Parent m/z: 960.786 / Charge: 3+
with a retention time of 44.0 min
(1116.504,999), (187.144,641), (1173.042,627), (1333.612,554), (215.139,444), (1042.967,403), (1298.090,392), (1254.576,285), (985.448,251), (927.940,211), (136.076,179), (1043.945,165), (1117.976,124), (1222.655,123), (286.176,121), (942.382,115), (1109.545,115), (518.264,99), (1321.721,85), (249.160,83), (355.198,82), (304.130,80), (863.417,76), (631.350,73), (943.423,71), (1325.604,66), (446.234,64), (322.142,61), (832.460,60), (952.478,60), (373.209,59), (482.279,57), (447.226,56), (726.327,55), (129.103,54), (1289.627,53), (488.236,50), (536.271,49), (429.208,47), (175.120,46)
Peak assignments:
136.08,imm. Y
175.12,y_1+
187.14,a_2+
215.14,b_2+
286.18,b_3+
304.13,int. ASY-H2O
322.14,int. ASY
355.20,b_4-H2O+
373.21,b_4+
518.26,b_5-H2O+
536.27,b_5+
631.35,b_6-H2O+
863.42,y_14++
927.94,y_15++
985.45,y_16++
1042.97,y_17++
1116.50,y_18++
1173.04,y_19++
1254.58,y_20++
1298.09,y_21++
1333.61,y_22++
Possible peptides:
1. TLASYLFDDENALTRIDMSEYQER | 0.90
Monoisotopic mass: 2879.3284 Da; Intensity explained: 79%; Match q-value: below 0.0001; Source protein: Chaperone protein ClpB (clpB, F0R9X4); Location: 615-638; Protein's organism: Cellulophaga lytica; Neutral mass: 2879.336 Da; Residues whose order the peaks leave open: T1-L2, N11-E23
Apparently also in the isolation window: TTGLDIVLNYTTAIGANGK, 2+, precursor 961.51. Ions: y_5+ 446.23, b_5+ 488.24, y_9+ 832.46, y_13+ 1321.72

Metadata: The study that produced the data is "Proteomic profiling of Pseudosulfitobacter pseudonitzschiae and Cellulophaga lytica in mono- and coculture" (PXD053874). Species listed for the study: Cellulophaga lytica and Pseudosulfitobacter pseudonitzschiae. Proteolysis: trypsin. Precursors were fragmented using HCD; instrument: Orbitrap Exploris 480.